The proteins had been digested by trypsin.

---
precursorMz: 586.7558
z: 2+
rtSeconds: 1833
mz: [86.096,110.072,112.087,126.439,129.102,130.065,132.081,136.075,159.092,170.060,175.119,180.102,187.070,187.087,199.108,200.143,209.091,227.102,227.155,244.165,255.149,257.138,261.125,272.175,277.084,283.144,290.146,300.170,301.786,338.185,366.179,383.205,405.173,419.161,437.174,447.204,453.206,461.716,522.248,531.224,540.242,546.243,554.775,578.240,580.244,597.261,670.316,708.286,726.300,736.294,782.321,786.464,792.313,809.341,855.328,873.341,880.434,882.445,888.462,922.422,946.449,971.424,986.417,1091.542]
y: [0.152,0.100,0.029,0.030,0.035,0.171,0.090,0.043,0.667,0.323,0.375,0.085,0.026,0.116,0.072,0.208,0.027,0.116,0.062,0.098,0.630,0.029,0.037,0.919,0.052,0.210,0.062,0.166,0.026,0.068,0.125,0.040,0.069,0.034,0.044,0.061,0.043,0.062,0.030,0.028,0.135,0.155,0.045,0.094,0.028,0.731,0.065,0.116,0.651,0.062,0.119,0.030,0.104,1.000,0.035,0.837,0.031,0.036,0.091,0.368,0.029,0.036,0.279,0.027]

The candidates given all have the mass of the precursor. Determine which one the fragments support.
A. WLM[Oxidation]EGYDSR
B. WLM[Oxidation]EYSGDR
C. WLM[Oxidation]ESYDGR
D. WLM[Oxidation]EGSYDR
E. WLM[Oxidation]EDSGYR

D, that is, WLM[Oxidation]EGSYDR. In terms of matched b and y ions, the counts are 9 for A, 9 for B, 8 for C, 11 for D and 9 for E.

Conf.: near certain
Interpreted peaks: 86.10: L/I immonium, 112.09: R-NH3 immonium, 136.08: Y immonium, 159.09: W immonium, 175.12: y(1), 187.07: EG internal, 261.13: LM[Oxidation] internal, 272.18: a(2), 277.08: M[Oxidation]E internal, 290.15: y(2), 300.17: b(2), 383.21: b(3)-CH4SO, 405.17: y(7)-CH4SO++, 437.17: y(7)++, 447.20: b(3), 453.21: y(3), 540.24: y(4), 578.24: precursor-NH3++, 580.24: y(5)-NH3, 597.26: y(5), 708.29: y(6)-H2O, 726.30: y(6), 809.34: y(7)-CH4SO, 855.33: y(7)-H2O, 873.34: y(7), 922.42: y(8)-CH4SO, 986.42: y(8)